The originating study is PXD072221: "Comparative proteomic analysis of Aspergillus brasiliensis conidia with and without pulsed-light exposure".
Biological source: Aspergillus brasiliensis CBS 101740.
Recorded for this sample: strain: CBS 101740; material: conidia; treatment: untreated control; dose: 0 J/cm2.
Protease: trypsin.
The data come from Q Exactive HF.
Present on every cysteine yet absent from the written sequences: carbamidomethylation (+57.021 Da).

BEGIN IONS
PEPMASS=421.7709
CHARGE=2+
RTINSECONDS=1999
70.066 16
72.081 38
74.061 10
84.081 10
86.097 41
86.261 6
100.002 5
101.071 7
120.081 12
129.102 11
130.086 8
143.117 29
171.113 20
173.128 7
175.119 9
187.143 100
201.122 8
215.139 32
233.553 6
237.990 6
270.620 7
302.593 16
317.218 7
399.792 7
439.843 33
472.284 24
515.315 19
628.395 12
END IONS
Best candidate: TILPTVAK [0.90]
Elemental formula: C39H71N9O11
Theoretical neutral mass: 841.5273 Da
Mass error: -0.1 ppm
Backbone bonds with an ion: 3 of 7
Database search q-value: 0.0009
Taxon: Aspergillus brasiliensis
Observed mass: 841.527 Da
Residues the ladder does not order: T1-I2, P4-T5, V6-K8
Peak labels:
a2 187.143
immonium L/I 86.097
immonium V 72.081
b2 215.139
int. VA-CO 143.117
int. VA 171.113
y5 515.315
immonium P 70.066
y6 628.395
y1-H2O 129.102
a1 74.061
immonium K-NH3 84.081
y1-NH3 130.086
y2-NH3 201.122
y3 317.218